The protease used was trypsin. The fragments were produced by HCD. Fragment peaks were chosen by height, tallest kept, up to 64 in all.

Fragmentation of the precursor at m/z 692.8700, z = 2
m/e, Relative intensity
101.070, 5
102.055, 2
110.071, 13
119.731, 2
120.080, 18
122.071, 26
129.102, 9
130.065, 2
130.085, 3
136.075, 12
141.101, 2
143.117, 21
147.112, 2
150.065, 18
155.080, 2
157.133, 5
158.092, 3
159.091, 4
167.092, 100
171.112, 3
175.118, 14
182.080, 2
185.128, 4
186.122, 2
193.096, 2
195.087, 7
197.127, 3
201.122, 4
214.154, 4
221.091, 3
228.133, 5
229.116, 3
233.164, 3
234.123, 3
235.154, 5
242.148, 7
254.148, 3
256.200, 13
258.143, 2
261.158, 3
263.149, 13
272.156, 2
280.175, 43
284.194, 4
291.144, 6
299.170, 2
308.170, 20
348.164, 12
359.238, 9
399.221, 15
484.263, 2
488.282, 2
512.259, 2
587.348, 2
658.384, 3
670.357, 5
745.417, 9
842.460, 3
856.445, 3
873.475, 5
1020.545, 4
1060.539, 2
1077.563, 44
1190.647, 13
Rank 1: (+57.02)-HLGFQSAVEALR (confidence 55%); else H(+57.02)LGFQSAVEALR (confidence 35%)
Same sequence; the site is what is uncertain.
Neutral mass: 1383.725 Da
Peak identities, taking the likeliest candidate:
* 175.118 = y1
* 359.238 = y3
* 488.282 = y4
* 587.348 = y5
* 658.384 = y6
* 745.417 = y7
* 873.475 = y8
* 1020.545 = y9
* 1077.563 = y10
* 1190.647 = y11
* 195.087 = b1
* 308.170 = b2
* 512.259 = b4
* 158.092 = y1-NH3
* 856.445 = y8-NH3
* 1060.539 = y10-NH3
* 167.092 = a1
* 280.175 = a2
* 484.263 = a4
* 143.117 = internal LG-CO
* 157.133 = internal AL-CO
* 171.112 = internal LG
* 185.128 = internal AL
* 201.122 = internal VE-CO
* 229.116 = internal VE
* 258.143 = internal SAV
* 101.070 = imm. Q
* 102.055 = imm. E
* 110.071 = imm. H
* 120.080 = imm. F